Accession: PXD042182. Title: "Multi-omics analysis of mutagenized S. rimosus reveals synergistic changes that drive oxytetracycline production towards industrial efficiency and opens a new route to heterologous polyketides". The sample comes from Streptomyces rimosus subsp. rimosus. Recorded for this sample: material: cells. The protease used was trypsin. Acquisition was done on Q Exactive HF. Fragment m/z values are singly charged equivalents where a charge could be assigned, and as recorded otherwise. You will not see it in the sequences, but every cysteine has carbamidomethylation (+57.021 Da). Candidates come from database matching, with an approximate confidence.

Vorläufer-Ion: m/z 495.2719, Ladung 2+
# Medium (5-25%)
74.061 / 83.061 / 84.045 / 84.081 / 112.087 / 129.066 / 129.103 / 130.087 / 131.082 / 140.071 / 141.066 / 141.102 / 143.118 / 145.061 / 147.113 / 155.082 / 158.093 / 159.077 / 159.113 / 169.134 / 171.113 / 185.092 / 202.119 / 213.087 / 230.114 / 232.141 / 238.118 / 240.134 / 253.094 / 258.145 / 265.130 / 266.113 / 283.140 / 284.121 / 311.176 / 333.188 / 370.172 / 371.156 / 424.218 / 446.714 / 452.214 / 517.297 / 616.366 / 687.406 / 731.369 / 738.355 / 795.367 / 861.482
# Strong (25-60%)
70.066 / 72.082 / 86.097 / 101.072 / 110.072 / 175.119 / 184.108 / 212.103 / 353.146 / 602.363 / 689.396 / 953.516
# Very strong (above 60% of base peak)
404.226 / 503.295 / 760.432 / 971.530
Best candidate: QTASVVATGR (prob. 99%)
Mods: none | Formula: C40H72N14O15 | Explained intensity: 53% | Cleavages seen: 9 of 9 | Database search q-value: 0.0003 | Protein: NAD-dependent malic enzyme (SRIMR7_25460, A0ABY3Z5E4) | Position in protein: 380-389 | Organism: Streptomyces rimosus | Precursor neutral mass: 988.529 Da | Residues the ladder does not order: none
Explained peaks: 175.119 = y1 | 232.141 = y2 | 333.188 = y3 | 404.226 = y4 | 503.295 = y5 | 602.363 = y6 | 689.396 = y7 | 760.432 = y8 | 861.482 = y9 | 230.114 = b2 | 158.093 = y1-NH3 | 212.103 = b2-H2O | 213.087 = b2-NH3 | 283.140 = b3-H2O | 284.121 = b3-NH3 | 370.172 = b4-H2O | 371.156 = b4-NH3 | 101.072 = a1 | 202.119 = a2 | 131.082 = int AS-CO | 141.066 = int AS-H2O | 143.118 = int VA-CO | 159.077 = int AS | 171.113 = int VA | 240.134 = int ASV-H2O | 258.145 = int ASV | 72.082 = Imm-V | 74.061 = Imm-T | 84.045 = Imm-Q-NH3 | 112.087 = Imm-R-NH3